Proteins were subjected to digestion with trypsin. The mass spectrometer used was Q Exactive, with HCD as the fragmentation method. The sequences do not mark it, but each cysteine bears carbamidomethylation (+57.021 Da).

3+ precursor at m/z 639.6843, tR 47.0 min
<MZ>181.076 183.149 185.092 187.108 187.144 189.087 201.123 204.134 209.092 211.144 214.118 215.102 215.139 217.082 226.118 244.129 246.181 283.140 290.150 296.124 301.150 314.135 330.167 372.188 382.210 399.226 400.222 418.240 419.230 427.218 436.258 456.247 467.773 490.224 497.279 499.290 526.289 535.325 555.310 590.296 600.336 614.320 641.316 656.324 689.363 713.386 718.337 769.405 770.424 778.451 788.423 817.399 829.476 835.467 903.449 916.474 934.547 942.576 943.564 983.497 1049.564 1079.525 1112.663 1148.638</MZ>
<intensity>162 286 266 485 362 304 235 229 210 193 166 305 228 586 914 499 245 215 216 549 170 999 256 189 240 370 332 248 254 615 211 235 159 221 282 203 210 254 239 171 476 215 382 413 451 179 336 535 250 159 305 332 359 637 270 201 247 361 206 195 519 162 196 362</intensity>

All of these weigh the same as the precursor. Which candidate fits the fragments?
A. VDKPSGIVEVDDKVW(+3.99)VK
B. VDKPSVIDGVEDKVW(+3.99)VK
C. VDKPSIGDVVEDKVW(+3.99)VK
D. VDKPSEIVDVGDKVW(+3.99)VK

VDKPSEIVDVGDKVW(+3.99)VK (D). How many b and y ions does each candidate match? 5 for A, 6 for B, 6 for C and 14 for D.

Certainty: 90%
Labelled peaks: 187.108 = a2; 215.102 = b2; 246.181 = y2; 296.124 = internal-PSE-H2O; 301.150 = internal-GDK; 314.135 = internal-PSE; 330.167 = internal-SEI; 400.222 = internal-VGDK; 418.240 = y7²⁺; 419.230 = y3-NH3; 427.218 = internal-PSEI; 436.258 = y3; 467.773 = y8²⁺; 526.289 = internal-PSEIV; 535.325 = y4; 641.316 = internal-PSEIVD; 656.324 = b6; 769.405 = b7; 778.451 = y6; 835.467 = y7; 934.547 = y8; 983.497 = b9; 1049.564 = y9; 1148.638 = y10